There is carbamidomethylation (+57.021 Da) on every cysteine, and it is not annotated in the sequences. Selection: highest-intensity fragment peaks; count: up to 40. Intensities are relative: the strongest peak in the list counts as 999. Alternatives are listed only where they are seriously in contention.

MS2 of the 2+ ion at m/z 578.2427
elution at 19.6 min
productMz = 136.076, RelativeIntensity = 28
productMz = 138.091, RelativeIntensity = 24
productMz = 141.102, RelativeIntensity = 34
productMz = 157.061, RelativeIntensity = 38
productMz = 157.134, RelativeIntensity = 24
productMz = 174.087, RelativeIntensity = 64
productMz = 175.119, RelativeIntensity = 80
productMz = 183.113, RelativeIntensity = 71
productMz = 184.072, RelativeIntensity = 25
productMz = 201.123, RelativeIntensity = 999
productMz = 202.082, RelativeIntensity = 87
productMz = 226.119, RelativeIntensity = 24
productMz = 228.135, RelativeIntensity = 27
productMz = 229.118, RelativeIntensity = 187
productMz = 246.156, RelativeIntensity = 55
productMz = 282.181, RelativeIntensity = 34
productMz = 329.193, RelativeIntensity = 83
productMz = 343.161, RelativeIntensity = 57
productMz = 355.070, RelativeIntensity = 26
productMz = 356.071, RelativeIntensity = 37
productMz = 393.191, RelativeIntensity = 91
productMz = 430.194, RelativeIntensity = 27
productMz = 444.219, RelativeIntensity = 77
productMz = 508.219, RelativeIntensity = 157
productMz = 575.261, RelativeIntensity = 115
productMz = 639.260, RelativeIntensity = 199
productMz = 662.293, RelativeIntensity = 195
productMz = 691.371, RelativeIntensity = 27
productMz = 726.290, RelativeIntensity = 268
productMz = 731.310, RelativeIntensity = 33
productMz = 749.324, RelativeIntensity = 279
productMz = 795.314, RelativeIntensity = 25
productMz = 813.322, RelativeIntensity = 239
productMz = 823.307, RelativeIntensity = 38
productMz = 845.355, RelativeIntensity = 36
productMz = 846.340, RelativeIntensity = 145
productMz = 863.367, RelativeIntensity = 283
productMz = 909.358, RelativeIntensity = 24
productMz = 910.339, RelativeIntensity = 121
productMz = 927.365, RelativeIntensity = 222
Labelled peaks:
a2	201.123
y8-CH4SO	863.367
y7-CH4SO	749.324
y6	726.290
y7	813.322
y8	927.365
y5	639.260
y6-CH4SO	662.293
b2	229.118
y4	508.219
y5-CH4SO	575.261
y3	393.191
internal NS	202.082
y3-CH4SO	329.193
y1	175.119
y4-CH4SO	444.219
internal NS-CO	174.087
b3	343.161
y2	246.156
b4	430.194
internal LN	228.135
internal NS-H2O	184.072
y7-H2O	795.314
y8-H2O	909.358
Best match: DLNSSMDM[+15.9949]AR - secure, 99%
Mods: oxidation on M8
Monoisotopic mass: 1154.4696 Da
Error: +1.1 ppm
Explained intensity: 84%
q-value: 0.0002
Taxon: Mus musculus
Neutral mass: 1154.471 Da

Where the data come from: organism=Mus musculus. Sample conditions: genotype: PSD95-GFP knock-in, Cre in vGAT inhibitory neurons; neuron type: inhibitory; extract: GFP nanobody pull-down of PSD95 complexes. Peptides were produced with trypsin as the protease. Spectra were recorded on LTQ using HCD fragmentation.